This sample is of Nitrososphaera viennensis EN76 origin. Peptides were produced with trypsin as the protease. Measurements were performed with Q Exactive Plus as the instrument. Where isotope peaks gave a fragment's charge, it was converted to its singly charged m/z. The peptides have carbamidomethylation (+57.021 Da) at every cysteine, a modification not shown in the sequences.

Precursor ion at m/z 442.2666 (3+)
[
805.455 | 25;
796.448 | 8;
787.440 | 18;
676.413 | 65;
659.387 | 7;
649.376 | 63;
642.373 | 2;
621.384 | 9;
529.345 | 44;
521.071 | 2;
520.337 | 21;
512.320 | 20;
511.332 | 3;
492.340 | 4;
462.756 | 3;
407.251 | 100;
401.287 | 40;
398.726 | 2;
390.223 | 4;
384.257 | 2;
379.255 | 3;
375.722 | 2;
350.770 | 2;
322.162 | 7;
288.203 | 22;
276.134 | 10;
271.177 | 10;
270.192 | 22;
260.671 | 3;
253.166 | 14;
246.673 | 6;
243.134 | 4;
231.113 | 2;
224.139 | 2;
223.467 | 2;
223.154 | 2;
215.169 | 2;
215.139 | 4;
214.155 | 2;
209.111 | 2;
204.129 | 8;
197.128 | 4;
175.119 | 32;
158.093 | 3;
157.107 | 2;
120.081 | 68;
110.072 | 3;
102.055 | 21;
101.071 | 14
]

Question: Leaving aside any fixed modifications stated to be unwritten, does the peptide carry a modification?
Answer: Modifications to report: none.

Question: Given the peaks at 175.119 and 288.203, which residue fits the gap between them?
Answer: A gap of 113.084 fits leucine or isoleucine (L/I), residue mass 113.084.

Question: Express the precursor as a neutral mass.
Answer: (m/z − 1.00728) × 3 = 1323.778 Da.

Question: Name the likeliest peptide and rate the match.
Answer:
1. IRHIEFQLLR | 0.99

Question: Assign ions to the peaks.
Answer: imm(Q) 101.07; imm(E) 102.06; imm(H) 110.07; imm(F) 120.08; y1-H2O 157.11; y1-NH3 158.09; y1 175.12; b3^2+ 204.13; internal IE-CO 215.14; internal IE 243.13; b2-NH3 253.17; b4^2+ 260.67; b2 270.19; y2-NH3 271.18; internal FQ 276.13; y2 288.20; a3 379.26; y3-NH3 384.26; b3-NH3 390.22; b6^2+ 398.73; y3 401.29; b3 407.25; b7^2+ 462.76; a4 492.34; y4-H2O 511.33; y4-NH3 512.32; b4 520.34; y4 529.35; a5 621.38; b5 649.38; y5-NH3 659.39; y5 676.41; y6-H2O 787.44; b6 796.45; y6 805.46

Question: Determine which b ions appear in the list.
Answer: b2, b3, b4, b5, b6 and b7.